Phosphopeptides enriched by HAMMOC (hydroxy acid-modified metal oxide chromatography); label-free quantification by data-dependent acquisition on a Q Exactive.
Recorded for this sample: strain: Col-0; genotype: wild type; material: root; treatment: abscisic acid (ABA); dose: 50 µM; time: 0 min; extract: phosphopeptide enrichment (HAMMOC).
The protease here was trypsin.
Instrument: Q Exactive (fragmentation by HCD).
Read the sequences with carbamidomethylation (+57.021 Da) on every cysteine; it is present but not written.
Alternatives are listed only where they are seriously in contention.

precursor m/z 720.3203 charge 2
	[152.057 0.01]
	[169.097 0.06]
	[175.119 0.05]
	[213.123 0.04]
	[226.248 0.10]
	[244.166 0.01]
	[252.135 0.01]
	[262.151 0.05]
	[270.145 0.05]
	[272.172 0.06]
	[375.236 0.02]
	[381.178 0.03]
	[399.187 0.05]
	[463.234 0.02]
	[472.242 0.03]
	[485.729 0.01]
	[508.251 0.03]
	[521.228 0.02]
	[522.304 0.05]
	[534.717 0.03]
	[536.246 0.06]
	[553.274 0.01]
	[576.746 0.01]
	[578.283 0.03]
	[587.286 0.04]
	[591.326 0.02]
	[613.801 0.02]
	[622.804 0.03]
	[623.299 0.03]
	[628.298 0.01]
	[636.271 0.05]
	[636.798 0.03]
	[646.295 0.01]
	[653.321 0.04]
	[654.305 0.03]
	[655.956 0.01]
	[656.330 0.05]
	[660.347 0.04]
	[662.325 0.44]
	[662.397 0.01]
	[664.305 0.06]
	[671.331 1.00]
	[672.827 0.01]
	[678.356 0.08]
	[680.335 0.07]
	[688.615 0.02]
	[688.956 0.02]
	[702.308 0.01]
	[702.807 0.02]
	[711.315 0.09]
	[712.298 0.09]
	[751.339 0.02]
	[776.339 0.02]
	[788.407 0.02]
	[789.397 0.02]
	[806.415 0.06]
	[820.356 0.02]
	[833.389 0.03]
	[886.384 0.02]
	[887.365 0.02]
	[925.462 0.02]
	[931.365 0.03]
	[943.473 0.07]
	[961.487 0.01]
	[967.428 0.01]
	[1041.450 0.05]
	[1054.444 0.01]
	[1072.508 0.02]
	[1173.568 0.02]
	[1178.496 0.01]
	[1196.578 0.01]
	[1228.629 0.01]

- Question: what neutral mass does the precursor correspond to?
  1438.626 Da, the result of (m/z minus 1.00728) times 2.

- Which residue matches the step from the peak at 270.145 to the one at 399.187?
  The gap equals 129.042 and corresponds to glutamate (E), which has a residue mass of 129.043.

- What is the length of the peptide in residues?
  The peptide is 12 residues long.

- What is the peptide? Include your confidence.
  PATEHQSS[+79.9663]FLSR [0.98]

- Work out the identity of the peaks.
  169.097: b2+ | 175.119: y1+ | 252.135: b3-H2O+ | 262.151: y2+ | 270.145: b3+ | 375.236: y3+ | 381.178: b4-H2O+ | 399.187: b4+ | 472.242: y8-H3PO4++ | 508.251: a5+ | 521.228: y8++ | 522.304: y4+ | 536.246: b5+ | 576.746: y9-H2O++ | 587.286: y10-H3PO4++ | 591.326: y5-H3PO4+ | 622.804: y11-H3PO4++ | 636.271: y10++ | 646.295: b6-H2O+ | 664.305: b6+ | 671.331: parent-H3PO4++ | 678.356: y6-H3PO4+ | 711.315: parent-H2O++ | 751.339: b7+ | 776.339: y6+ | 806.415: y7-H3PO4+ | 820.356: b8-H3PO4+ | 886.384: y7-H2O+ | 887.365: y7-NH3+ | 943.473: y8-H3PO4+ | 967.428: b9-H3PO4+ | 1041.450: y8+ | 1072.508: y9-H3PO4+ | 1173.568: y10-H3PO4+ | 1178.496: b10+

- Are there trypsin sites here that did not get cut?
  The peptide contains none.